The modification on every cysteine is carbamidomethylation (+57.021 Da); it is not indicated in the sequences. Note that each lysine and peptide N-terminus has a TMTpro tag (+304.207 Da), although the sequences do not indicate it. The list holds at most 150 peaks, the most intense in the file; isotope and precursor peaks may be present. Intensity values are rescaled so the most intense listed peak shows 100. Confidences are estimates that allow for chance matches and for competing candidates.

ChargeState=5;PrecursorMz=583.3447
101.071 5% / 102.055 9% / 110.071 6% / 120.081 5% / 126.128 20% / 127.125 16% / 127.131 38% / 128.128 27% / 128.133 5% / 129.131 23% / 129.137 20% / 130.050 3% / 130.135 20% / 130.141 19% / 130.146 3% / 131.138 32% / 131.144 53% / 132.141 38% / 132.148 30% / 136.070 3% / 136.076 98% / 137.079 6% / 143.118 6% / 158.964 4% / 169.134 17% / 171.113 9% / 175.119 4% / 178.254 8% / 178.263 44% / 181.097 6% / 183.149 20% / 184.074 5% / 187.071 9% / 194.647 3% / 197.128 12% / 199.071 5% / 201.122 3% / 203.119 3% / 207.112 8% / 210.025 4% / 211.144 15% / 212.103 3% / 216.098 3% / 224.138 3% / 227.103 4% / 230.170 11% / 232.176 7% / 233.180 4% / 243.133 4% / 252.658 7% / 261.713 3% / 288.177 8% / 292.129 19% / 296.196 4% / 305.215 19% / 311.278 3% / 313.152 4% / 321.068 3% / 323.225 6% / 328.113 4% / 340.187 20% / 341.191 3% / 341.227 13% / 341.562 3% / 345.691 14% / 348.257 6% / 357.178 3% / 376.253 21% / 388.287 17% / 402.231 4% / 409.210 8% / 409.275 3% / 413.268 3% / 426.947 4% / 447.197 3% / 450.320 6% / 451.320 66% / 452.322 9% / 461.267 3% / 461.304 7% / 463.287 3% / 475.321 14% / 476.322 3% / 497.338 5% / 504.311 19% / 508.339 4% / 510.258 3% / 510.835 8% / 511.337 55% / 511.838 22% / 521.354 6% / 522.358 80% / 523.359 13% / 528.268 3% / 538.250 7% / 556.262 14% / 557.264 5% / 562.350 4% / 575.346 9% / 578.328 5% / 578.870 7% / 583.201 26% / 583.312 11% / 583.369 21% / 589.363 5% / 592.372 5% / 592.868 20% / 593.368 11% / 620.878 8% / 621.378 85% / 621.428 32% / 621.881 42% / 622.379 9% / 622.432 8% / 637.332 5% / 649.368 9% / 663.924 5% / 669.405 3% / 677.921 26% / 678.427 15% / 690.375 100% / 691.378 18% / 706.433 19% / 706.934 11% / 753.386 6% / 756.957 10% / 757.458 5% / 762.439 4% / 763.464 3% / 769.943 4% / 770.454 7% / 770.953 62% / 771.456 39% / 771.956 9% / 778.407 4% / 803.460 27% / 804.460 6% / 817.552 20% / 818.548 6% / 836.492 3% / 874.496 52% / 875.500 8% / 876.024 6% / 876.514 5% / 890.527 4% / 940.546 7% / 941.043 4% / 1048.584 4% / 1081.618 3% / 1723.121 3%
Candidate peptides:
* AVNKYGIGEPLESEPVVAK (near certain)
Elemental formula: C114[13C]21H221N25[15N]6O38
Theoretical neutral mass: 2911.6840 Da
Bonds covered: 15 of 18
Protein match: Titin (Ttn, A2ASS6)
Taxon: Mus musculus
Neutral mass: 2911.687 Da
Residues the ladder does not order: P10-L11, S13-E14, P15-V16
Interpreted peaks: 102.06: Imm-E, 126.13: reporter, 127.13: reporter, 127.13: reporter, 128.13: reporter, 128.13: reporter, 129.13: reporter, 129.14: reporter, 130.14: reporter, 130.14: reporter, 130.15: reporter, 131.14: reporter, 131.14: reporter, 132.14: reporter, 132.15: reporter, 136.08: Imm-Y, 137.08: Imm-Y iso1, 143.12: GI-CO internal, 169.13: PV-CO internal, 171.11: GI internal, 183.15: PL-CO internal, 187.07: GE internal, 197.13: PV internal, 211.14: PL internal, 227.10: EP internal, 243.13: LE internal, 296.20: PVV internal, 305.22: cleaved tag, 340.19: EPL internal, 341.19: EPL internal iso1, 348.26: a1, 357.18: GIGE internal, 376.25: b1, 409.28: y5++, 451.32: y1, 452.32: y1 iso1, 475.32: b2, 476.32: b2 iso1, 511.34: b4++, 511.84: b4++ iso1, 522.36: y2, 523.36: y2 iso1, 556.26: PLESE internal, 557.26: PLESE internal iso1, 589.36: b3, 592.87: b5++, 593.37: b5++ iso1, 621.38: b6++, 621.43: y3, 621.88: b6++ iso1, 622.38: b6++ iso2, 622.43: y3 iso1, 669.41: b7-NH3++, 677.92: b7++, 678.43: b7++ iso1, 706.43: b8++, 706.93: b8++ iso1, 762.44: b9-NH3++, 770.95: b9++, 771.46: b9++ iso1, 771.96: b9++ iso2, 817.55: y5, 818.55: y5 iso1, 876.02: b11++, 940.55: b12++, 941.04: b12++ iso1, 1048.58: b14++

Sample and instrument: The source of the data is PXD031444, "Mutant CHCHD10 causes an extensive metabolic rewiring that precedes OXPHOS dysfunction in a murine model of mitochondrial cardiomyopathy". The origin of the sample is Mus musculus. Sample conditions: material: heart. The proteins had been digested by trypsin. Instrument used: Orbitrap Fusion Lumos. Fragmentation used: HCD.